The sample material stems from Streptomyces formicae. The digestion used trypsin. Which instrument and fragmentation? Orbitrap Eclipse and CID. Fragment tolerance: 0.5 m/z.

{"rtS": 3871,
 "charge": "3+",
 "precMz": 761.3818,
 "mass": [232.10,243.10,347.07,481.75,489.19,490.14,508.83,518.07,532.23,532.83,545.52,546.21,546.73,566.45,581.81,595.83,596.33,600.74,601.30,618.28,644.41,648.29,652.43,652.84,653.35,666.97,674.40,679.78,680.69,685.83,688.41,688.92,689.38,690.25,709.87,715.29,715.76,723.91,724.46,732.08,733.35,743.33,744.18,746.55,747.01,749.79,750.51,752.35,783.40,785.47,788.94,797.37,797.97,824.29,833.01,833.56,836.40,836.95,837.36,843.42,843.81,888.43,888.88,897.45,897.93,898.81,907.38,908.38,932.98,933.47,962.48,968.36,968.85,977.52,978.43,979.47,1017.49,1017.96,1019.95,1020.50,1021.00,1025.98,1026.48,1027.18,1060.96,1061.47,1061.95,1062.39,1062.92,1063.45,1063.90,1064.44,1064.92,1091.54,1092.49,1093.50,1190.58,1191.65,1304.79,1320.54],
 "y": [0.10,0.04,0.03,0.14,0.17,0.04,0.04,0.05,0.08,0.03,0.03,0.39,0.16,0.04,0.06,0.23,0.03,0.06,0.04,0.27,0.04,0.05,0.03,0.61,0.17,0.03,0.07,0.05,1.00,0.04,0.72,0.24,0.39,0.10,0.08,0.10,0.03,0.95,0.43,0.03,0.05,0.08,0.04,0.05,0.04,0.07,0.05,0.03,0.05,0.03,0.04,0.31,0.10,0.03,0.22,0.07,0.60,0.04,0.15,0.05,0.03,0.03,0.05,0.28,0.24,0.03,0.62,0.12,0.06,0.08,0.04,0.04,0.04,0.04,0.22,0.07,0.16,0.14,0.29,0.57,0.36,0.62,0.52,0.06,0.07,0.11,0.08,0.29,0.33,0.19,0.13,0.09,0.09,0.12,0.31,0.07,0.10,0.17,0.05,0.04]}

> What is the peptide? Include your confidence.
#1 (+304.21)-REATAEEVNAAFAEAADGR (confidence 99%)

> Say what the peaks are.
- y2 +GR, 232.10
- y3 +D, 347.07
- y5 +AA, 489.19
- y6 +E, 618.28
- y8 +FA, 836.40
- y9 +A, 907.38
- y10 +A, 978.43
- y11 +N, 1092.49
- y12 +V, 1191.65
- y13 +E, 1320.54
- b6, 962.48
- b6^2+, 481.75
- b7 +E, 1091.54
- b8 +V, 1190.58
- b8^2+, 595.83
- b9 +N, 1304.79
- b9^2+, 652.84
- b10^2+ +A, 688.41
- b11^2+ +A, 723.91
- b12^2+ +F, 797.37
- b13^2+ +A, 833.01
- b14^2+ +E, 897.45
- b15^2+ +A, 932.98
- b17^2+ +AD, 1025.98
- y11^2+ or b7^2+, 546.73
- b11-NH3^2+ or b11-H2O^2+, 715.29
- b17-NH3^2+ or b17-H2O^2+, 1017.49
- y5 isotope, 490.14
- y9 isotope, 908.38
- y10 isotope, 979.47
- y11 isotope, 1093.50

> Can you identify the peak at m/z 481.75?
For m/z 481.75, the assignment is b6^2+: the first 6 residues (REATAE), charge 2+.

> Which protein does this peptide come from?
NAD-dependent glyceraldehyde-3-phosphate dehydrogenase (KY5_7208, A0A291QL37), residues 253 to 271.

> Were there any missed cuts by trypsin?
1 missed: after R1.

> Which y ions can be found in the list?
y2, y3, y5, y6, y8, y9, y10, y11, y12 and y13.